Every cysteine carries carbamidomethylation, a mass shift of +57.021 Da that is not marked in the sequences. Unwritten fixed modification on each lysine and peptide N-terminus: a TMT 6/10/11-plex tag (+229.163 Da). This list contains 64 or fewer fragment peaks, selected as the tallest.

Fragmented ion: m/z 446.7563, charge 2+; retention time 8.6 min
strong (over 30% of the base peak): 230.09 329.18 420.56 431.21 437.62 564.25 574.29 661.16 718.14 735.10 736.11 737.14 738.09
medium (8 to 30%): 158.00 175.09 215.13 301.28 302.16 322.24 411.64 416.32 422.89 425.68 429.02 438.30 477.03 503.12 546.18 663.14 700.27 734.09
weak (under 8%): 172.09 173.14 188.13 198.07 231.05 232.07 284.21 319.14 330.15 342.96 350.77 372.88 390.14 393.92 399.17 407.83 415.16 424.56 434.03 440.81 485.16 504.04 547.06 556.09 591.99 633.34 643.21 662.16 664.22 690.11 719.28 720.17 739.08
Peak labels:
| m/z | ion |
|---|---|
| 158.00 | y(1)-NH3 |
| 175.09 | y(1) |
| 215.13 | y(2)-NH3 |
| 232.07 | y(2) |
| 301.28 | a(1) |
| 319.14 | y(3) |
| 329.18 | b(1) |
| 390.14 | y(4) |
| 416.32 | b(2) |
| 437.62 | precursor-H2O++ |
| 477.03 | y(5) |
| 485.16 | b(3)-H2O |
| 503.12 | b(3) |
| 504.04 | b(3) M+1 |
| 564.25 | y(6) |
| 574.29 | b(4) |
| 661.16 | b(5) |
| 662.16 | b(5) M+1 |
| 700.27 | b(6)-H2O |
Proposed peptides:
* VSSASGR - secure
Formula: C33[13C]4H66N11[15N]O13
Precursor mass error: +0.4 ppm
Matched intensity: 42%
Cleavages seen: 6 of 6
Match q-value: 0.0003
Protein: Microtubule-associated protein 9 (Map9, Q3TRR0)
Organism: Mus musculus
Measured neutral mass: 891.498 Da

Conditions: Species of origin: Mus musculus. Protease used: trypsin. Fragmentation technique: CID. Fragment tolerance: 0.5 m/z.